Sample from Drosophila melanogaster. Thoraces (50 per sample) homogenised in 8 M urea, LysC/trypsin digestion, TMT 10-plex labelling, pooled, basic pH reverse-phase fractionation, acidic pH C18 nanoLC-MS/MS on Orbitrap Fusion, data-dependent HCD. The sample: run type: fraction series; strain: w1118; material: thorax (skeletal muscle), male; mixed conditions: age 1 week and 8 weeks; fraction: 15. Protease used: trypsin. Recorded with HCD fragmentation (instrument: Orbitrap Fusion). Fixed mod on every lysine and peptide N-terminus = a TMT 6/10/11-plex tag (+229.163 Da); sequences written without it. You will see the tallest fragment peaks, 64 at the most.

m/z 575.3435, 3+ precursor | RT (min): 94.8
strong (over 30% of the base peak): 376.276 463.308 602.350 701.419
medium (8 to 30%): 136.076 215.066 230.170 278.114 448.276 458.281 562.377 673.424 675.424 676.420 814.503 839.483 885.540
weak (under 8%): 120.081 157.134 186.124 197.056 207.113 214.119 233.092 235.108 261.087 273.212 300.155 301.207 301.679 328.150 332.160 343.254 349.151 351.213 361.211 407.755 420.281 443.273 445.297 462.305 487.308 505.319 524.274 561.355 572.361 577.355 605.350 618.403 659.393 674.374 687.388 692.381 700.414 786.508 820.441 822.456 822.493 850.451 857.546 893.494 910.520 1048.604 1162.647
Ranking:
  AFPGVLAYNVSK, 0.99
Modified residues: only the fixed ones
Chemical formula: C76[13C]8H132N16[15N]2O20
Monoisotopic mass: 1723.0074 Da
Precursor error: +0.7 ppm
Explained intensity: 82%
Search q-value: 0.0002
Source protein: LD44221p (CG11005, Q8SX57)
Location: 148-159
Peaks accounted for:
mz,ion
120.08,immonium F
136.08,immonium Y
186.12,int. NV-28
207.11,int. AY-28
214.12,int. NV
230.17,cleaved tag
235.11,int. AY
273.21,a1
278.11,int. YN
301.21,b1
349.15,int. AYN
376.28,y1
420.28,a2
445.30,y2-18
448.28,b2
463.31,y2
562.38,y3
602.35,b4
659.39,y4-17
673.42,a5
676.42,y4
701.42,b5
786.51,a6
814.50,b6
822.46,y5-17
839.48,y5
857.55,a7
885.54,b7
893.49,y6-17
910.52,y6
1048.60,b8
1162.65,b9